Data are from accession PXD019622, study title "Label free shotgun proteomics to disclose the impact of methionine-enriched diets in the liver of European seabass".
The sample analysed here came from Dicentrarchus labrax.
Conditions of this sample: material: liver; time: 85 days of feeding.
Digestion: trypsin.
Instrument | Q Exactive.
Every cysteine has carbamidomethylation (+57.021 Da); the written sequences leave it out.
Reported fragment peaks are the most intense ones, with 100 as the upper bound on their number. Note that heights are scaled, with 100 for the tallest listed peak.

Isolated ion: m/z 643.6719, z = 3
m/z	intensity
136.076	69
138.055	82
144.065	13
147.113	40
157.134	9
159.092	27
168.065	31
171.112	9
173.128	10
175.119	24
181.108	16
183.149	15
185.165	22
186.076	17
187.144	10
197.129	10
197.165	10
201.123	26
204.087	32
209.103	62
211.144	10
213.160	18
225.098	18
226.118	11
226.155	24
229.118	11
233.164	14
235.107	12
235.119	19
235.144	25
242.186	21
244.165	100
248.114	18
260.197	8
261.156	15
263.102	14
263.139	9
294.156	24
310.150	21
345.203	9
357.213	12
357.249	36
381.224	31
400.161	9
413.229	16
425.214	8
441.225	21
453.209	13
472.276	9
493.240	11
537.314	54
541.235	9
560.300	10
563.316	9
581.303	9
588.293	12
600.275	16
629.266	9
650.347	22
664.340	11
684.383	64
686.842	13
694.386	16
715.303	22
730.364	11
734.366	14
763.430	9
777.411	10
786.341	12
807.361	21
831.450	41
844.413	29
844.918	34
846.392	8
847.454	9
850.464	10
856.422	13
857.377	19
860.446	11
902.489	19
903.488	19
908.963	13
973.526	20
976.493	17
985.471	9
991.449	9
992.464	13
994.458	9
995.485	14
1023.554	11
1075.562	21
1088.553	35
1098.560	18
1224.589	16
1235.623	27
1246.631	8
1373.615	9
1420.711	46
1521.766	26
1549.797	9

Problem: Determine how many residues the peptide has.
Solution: It contains 17 residues.

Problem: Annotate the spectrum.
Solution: 147.113 -> y1; 244.165 -> y2; 381.224 -> y3; 537.314 -> y5; 684.383 -> y6; 831.450 -> y7; 902.489 -> y8; 973.526 -> y9; 1088.553 -> y10; 1235.623 -> y11; 686.842 -> y12^2; 730.364 -> y13^2; 844.413 -> y15^2; 242.186 -> b2; 357.213 -> b3; 694.386 -> b6; 1098.560 -> b10; 226.155 -> y2-18; 294.156 -> int. GVH; 400.161 -> int. HFD; 441.225 -> int. FGVH; 453.209 -> int. DISH; 844.918 -> y15^2 iso1; 903.488 -> y8 iso1

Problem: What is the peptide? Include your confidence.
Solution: LKDISHFDAAFFGVHPK (0.99)

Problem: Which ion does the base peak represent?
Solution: The identity of the m/z 244.165 peak is y2: the last 2 residues (PK), charge 1+.

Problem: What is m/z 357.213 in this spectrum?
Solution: The identity of the m/z 357.213 peak is b3: the first 3 residues (LKD), charge 1+.

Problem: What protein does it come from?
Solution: Fatty acid synthase (A0A8C4H7B7), residues 54 to 70; it is shared, with other genes numbering 5.

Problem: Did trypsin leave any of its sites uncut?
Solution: It contains 1, located after K2.